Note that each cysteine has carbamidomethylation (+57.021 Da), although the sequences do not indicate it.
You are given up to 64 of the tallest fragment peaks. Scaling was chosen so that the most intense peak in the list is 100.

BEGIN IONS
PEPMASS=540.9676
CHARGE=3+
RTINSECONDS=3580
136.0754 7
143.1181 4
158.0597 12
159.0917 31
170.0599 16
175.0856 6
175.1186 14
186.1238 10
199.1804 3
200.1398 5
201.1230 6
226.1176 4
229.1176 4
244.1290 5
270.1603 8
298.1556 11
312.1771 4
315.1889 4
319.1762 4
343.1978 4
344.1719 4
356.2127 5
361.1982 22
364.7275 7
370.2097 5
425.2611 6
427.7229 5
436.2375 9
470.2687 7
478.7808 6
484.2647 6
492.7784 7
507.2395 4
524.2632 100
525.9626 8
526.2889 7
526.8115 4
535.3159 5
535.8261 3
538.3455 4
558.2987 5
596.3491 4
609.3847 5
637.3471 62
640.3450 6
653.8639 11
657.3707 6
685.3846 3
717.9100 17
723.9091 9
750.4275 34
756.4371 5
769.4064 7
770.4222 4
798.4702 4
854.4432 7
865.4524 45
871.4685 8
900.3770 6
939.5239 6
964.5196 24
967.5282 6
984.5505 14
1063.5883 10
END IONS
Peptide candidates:
1) WKDKVVDLLYWR | 99%
Elemental formula: C79H117N19O18; Mass error: -0.9 ppm; Intensity explained: 74%; Bond coverage: 11 of 11; From protein: Isoform C of Reticulon-4 (Rtn4, Q99P72-1); Organism: Mus musculus; Measured neutral mass: 1619.881 Da; Stretches of unproven order: none
Peak annotations: 136.0754 = Imm-Y | 159.0917 = Imm-W | 175.1186 = y1+ | 201.1230 = int DL-CO | 229.1176 = int DL | 244.1290 = int KD | 298.1556 = b2-NH3+ | 319.1762 = y4++ | 343.1978 = int DKV | 344.1719 = y2-NH3+ | 361.1982 = y2+ | 370.2097 = b6-NH3++ | 427.7229 = b7-NH3++ | 436.2375 = b7++ | 484.2647 = b8-NH3++ | 492.7784 = b8++ | 507.2395 = y3-NH3+ | 524.2632 = y3+ | 558.2987 = b4+ | 596.3491 = y9++ | 637.3471 = y4+ | 640.3450 = b5-NH3+ | 653.8639 = y10++ | 657.3707 = b5+ | 717.9100 = y11++ | 750.4275 = y5+ | 756.4371 = b6+ | 854.4432 = b7-NH3+ | 865.4524 = y6+ | 871.4685 = b7+ | 964.5196 = y7+ | 967.5282 = b8-NH3+ | 984.5505 = b8+ | 1063.5883 = y8+

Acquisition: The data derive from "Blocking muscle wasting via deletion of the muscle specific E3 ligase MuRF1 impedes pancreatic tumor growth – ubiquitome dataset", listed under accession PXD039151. The sample was obtained from Mus musculus. Sample details: material: tibialis anterior muscle (pooled); extract: diGly (K-ε-GG) ubiquitin remnant peptide enrichment. Proteins were proteolysed with trypsin. Spectra were acquired by HCD fragmentation; the instrument was Orbitrap Fusion Lumos.